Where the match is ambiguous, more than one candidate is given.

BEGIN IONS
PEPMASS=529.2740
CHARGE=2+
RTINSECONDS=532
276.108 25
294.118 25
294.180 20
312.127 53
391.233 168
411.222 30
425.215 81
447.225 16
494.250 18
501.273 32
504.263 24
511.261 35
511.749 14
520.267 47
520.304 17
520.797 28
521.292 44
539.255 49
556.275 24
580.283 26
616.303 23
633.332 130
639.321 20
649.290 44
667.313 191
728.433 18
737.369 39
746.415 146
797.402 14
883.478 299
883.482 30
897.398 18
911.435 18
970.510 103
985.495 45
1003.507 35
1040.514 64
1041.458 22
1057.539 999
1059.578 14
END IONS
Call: SSHLNQPFK
Conf.: 0.99
Lower-ranked matches: none found
Bonds covered: 8 of 8
Species: Saccharomyces cerevisiae
Observed mass: 1056.533 Da
Order taken from the database: none
Ions assigned: 294.118 is b3-H2O; 294.180 is y2; 312.127 is b3; 391.233 is y3; 425.215 is b4; 511.261 is a5; 520.267 is parent-H2O++; 539.255 is b5; 616.303 is y5-NH3; 633.332 is y5; 639.321 is a6; 667.313 is b6; 746.415 is y6; 883.478 is y7; 911.435 is b8; 970.510 is y8; 1057.539 is parent

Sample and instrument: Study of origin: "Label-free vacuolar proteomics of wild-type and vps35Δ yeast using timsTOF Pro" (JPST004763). Sampled organism(s): Saccharomyces cerevisiae. Recorded for this sample: strain: BY4741; material: isolated vacuoles; genotype: vps35 deletion; time: stationary phase. Digest: trypsin. Run on timsTOF Pro.